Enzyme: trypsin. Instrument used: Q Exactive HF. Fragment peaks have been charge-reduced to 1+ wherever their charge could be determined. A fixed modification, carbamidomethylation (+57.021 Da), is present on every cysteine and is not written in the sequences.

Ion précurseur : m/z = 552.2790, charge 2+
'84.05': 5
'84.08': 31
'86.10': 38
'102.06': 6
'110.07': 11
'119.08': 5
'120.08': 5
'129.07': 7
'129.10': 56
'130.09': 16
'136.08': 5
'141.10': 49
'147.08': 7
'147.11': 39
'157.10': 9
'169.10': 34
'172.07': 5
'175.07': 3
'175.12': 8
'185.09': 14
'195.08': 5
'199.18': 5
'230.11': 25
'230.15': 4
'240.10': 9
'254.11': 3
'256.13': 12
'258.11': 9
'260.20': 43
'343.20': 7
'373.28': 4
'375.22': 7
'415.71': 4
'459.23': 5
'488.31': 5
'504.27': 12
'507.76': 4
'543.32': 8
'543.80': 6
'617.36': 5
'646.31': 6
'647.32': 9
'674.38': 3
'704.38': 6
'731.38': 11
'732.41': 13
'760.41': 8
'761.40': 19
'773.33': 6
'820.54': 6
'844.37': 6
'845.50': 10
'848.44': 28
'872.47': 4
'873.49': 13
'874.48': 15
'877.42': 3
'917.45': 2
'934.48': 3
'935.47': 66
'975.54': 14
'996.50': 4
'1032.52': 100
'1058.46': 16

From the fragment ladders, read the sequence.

Taking the precursor at m/z 552.2790 with its charge of 2+, we get a neutral mass of 1102.543 Da.

y ladder, read from the C-terminal end, beginning with water plus a proton (19.018):
y1 147.11: +128.09 = K
y2 260.20: +113.09 = L/I
y3 375.22: +115.02 = D
y4 504.27: +129.05 = perhaps E
y5 617.36: +113.09 = L/I
y6 704.38: +87.02 = S
y7 761.40: +57.02 = G
y8 848.44: +87.04 = S
y9 935.47: +87.03 = S
y10 1032.52: +97.05 = P
Beyond the last y ion, up to the whole peptide (MH+): 71.03 = A

b series | from N-terminus | start H+ (1.007):
b2 169.10: +168.09 = a gap that could be A + P
b3 256.13: +87.03 = S
b ion 844.37: +588.24 = a gap (residues unknown)
Mass difference, last b ion to MH+ minus H2O: 241.17 = a gap that could be K + L/I

These steps get as far as APSSGSL(129.05 Da)DLK, leaving the gaps open. I and L are not distinguished.

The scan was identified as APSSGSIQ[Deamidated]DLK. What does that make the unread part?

Gap 129.05 -> Q[Deamidated] (129.043)
Its calculated mass is 1102.551 Da, and the precursor gives 1102.543.

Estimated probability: 99%
Peak assignments: y1 = 147.11, y2 = 260.20, y3 = 375.22, y4 = 504.27, y5 = 617.36, y6 = 704.38, y7 = 761.40, y8 = 848.44, y9 = 935.47, y10 = 1032.52, b2 = 169.10, b3 = 256.13, b9 = 844.37, y1-18 = 129.10, y1-17 = 130.09, y8-18^2+ = 415.71, y9-18 = 917.45, y9-18^2+ = 459.23, y10-18^2+ = 507.76, a2 = 141.10, int(SS-28) = 147.08, int(PS-28) = 157.10, int(SS) = 175.07, int(PS) = 185.09, imm. K-17 = 84.08, imm. L/I = 86.10